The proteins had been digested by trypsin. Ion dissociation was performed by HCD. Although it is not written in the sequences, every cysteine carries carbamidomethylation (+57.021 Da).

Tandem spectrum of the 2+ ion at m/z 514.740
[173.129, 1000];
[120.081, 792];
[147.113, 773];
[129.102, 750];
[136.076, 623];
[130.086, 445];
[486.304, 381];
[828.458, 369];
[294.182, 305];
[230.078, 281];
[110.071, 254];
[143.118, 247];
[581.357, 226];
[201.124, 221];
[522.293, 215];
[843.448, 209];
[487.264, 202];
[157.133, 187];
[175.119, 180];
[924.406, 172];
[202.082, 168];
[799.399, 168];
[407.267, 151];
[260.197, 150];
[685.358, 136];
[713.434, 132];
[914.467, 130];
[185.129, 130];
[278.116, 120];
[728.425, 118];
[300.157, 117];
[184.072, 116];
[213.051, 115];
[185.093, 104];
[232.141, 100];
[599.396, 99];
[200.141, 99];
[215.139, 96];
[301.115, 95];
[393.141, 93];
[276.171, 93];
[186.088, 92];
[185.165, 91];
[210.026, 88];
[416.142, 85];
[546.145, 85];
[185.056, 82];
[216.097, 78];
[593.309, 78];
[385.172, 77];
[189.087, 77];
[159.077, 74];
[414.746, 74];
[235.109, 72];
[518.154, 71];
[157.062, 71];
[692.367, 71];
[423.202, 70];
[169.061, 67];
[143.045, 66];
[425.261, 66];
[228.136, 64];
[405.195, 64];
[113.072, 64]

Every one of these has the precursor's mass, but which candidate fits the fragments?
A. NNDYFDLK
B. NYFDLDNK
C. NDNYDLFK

C, i.e. NDNYDLFK. Matched b and y ions by option: 4 for A, 2 for B and 7 for C.

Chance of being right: 99%
Matched peaks: imm F = 120.081, y1-H2O = 129.102, y1-NH3 = 130.086, imm Y = 136.076, y1 = 147.113, a2 = 202.082, b2-NH3 = 213.051, b2 = 230.078, y2-H2O = 276.171, y2 = 294.182, internal-DNY = 393.141, y3 = 407.267, y4 = 522.293, y5 = 685.358, y6 = 799.399